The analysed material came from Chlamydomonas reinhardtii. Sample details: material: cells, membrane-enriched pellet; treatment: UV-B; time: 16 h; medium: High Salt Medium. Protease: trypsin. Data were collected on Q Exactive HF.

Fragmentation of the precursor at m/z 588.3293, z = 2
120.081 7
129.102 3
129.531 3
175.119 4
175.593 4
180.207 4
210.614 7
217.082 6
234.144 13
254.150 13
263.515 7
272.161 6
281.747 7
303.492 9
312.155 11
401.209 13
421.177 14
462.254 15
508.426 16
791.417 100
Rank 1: GTLLSELLDSK
Confidence: 0.90
Formula: C51H90N12O19
Calculated mass: 1174.6445 Da
Error: -0.4 ppm
Matched intensity: 60%
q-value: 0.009
From protein: GYF domain-containing protein (CHLRE_04g225350v5, A0A2K3DUJ0)
Position in protein: 1085-1095
Species: Chlamydomonas reinhardtii
Precursor neutral mass: 1174.644 Da
Order not fixed by the main ion series: G1-L3, S5-L7, L8-D9, S10-K11
Peak annotations:
| m/z | ion |
|---|---|
| 234.144 | y2 |
| 462.254 | y4 |
| 791.417 | y7 |
| 272.161 | b3 |
| 129.102 | y1-H2O |
| 254.150 | b3-H2O |
| 217.082 | int. SE |